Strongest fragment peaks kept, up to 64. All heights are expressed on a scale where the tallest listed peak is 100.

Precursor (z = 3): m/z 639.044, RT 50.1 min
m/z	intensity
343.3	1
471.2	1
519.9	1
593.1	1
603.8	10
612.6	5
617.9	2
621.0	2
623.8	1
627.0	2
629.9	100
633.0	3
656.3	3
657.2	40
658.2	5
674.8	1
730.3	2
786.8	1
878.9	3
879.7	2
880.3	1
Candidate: [+229.1629]-LQADPQRFPSGIK[+229.1629] (very high, 99%)
PTMs: a TMT 6/10/11-plex tag on the N-terminus and a TMT 6/10/11-plex tag on K13
Cleavages seen: 1 of 12
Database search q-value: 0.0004
Protein: Alpha-galactosidase A (Gla, P51569)
Position in protein: 106-118
Organism: Mus musculus
Observed mass: 1914.110 Da
Fragment assignments: 629.9: y9²⁺, 657.2: b4, 658.2: b4 M+1

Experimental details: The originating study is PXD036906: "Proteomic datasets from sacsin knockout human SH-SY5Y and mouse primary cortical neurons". The sample derives from Mus musculus. The protease here was trypsin. Spectra were acquired by CID fragmentation. Fragment masses are of low resolution, good to about 0.5 m/z.